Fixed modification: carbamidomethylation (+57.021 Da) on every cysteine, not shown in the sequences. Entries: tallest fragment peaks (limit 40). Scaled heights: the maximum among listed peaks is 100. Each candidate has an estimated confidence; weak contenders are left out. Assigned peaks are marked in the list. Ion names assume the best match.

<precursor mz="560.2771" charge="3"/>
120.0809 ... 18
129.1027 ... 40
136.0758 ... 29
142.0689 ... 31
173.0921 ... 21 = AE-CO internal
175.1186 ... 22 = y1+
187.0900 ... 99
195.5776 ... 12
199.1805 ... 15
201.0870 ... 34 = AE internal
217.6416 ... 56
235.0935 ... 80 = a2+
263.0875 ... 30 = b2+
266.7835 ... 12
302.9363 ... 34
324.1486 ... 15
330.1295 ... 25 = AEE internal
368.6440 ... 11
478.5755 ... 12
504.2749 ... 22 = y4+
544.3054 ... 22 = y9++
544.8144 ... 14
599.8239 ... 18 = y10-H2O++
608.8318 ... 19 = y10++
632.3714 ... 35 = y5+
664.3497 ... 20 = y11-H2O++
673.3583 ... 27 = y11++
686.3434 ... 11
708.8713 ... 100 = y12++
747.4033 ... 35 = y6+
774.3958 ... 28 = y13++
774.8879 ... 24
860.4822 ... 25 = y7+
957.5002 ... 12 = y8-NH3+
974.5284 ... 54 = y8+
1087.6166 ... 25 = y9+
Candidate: MMAEELNLDKETVR
Chance of being right: 0.99
Other possibilities: n/a
Modified residues: none | Elemental formula: C69H119N19O25S2 | Cleavages seen: 11 of 13 | From protein: Protein GVQW3 (GVQW3, Q3ZCU0) | Organism: Homo sapiens

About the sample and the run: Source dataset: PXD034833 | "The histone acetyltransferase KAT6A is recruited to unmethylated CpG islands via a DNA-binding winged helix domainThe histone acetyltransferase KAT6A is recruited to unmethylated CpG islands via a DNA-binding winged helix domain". Sample origin: Homo sapiens. Conditions of this sample: strain: HEK293; material: cells; extract: FLAG immunoprecipitation. Digested with trypsin. Acquisition details: instrument Q Exactive HF, fragmentation HCD.